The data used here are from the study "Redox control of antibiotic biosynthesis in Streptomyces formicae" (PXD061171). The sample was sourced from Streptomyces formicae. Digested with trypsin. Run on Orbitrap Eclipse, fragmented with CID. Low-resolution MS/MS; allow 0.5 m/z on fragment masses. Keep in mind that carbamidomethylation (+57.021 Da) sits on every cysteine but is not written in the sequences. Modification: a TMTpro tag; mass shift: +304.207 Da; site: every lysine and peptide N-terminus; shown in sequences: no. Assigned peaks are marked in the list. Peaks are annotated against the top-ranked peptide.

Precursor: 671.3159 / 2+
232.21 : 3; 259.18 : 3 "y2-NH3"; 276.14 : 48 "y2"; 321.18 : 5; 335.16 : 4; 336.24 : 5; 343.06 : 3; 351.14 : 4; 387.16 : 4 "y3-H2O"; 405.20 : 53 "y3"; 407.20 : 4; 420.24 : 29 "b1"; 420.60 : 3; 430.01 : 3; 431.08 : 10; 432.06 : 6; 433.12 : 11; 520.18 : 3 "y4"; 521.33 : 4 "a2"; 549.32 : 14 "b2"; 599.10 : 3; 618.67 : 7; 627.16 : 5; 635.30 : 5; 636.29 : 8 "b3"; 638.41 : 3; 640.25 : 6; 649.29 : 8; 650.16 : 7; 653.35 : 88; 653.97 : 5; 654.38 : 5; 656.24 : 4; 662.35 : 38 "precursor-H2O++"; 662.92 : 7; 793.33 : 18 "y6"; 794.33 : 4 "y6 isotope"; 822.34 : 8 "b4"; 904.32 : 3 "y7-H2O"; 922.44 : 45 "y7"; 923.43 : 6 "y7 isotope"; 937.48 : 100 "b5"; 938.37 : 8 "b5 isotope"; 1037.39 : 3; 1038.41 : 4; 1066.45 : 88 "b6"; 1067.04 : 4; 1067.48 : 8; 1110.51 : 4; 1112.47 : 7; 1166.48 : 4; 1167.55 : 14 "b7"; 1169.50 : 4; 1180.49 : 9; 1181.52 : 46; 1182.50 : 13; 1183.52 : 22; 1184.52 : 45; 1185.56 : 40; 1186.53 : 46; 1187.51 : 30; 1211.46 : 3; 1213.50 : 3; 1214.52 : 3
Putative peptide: DESWDETR
Certainty: 0.99
Close rivals: none
Modified residues: only the fixed ones; Monoisotopic mass: 1340.6169 Da; Precursor mass error: +0.2 ppm; Backbone bonds with an ion: 7 of 7; Order not shown by the fragments: none